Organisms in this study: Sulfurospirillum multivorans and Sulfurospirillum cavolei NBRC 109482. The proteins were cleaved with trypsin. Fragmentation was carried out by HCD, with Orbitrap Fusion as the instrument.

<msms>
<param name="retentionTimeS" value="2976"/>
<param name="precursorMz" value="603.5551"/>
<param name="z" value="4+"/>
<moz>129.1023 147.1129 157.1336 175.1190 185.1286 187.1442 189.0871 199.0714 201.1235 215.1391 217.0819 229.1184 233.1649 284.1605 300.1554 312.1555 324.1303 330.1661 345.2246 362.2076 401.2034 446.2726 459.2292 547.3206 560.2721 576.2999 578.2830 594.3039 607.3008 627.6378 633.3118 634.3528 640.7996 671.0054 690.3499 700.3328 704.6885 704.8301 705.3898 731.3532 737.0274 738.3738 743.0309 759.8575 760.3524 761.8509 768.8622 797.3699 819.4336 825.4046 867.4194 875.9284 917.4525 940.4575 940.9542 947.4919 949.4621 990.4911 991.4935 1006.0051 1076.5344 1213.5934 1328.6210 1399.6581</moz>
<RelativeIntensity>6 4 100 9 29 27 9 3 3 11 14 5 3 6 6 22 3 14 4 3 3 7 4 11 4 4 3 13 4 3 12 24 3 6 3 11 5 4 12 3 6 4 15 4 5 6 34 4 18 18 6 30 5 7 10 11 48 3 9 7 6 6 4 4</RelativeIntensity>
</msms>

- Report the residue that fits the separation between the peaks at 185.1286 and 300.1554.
  The step is 115.0268; aspartate (D) has residue mass 115.0269 and matches it.

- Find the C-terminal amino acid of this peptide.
  The residue is arginine (R).

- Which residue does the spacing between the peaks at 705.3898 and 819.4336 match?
  The step is 114.0438; asparagine (N) has residue mass 114.0429 and matches it.

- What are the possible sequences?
  ALDTIFTLHADHEQNASTTAVR, probability 99%

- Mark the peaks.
  175.1190 (y1); 345.2246 (y3); 446.2726 (y4); 547.3206 (y5); 634.3528 (y6); 705.3898 (y7); 819.4336 (y8); 947.4919 (y9); 1076.5344 (y10); 1213.5934 (y11); 607.3008 (y11++); 1328.6210 (y12); 1399.6581 (y13); 700.3328 (y13++); 768.8622 (y14++); 825.4046 (y15++); 875.9284 (y16++); 949.4621 (y17++); 633.3118 (y17+++); 1006.0051 (y18++); 671.0054 (y18+++); 704.6885 (y19+++); 743.0309 (y20+++); 185.1286 (b2); 300.1554 (b3); 401.2034 (b4); 759.8575 (y14-H2O++); 760.3524 (y14-NH3++); 867.4194 (y16-NH3++); 940.4575 (y17-H2O++); 940.9542 (y17-NH3++); 157.1336 (a2); 187.1442 (int TI-CO); 189.0871 (int ST); 199.0714 (int DT-H2O); 201.1235 (int LD-CO); 215.1391 (int TI); 217.0819 (int DT); 229.1184 (int LD); 312.1555 (int LDT-H2O); 324.1303 (int HAD); 330.1661 (int LDT); 362.2076 (int TIF)

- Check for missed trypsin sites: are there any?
  Count: 0.

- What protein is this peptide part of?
  Citrate synthase (cisY, A0AA86DZI5, Sulfurospirillum multivorans), residues 221 to 242.

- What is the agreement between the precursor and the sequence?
  theoretical_mz=603.5542; error=+1.5 ppm.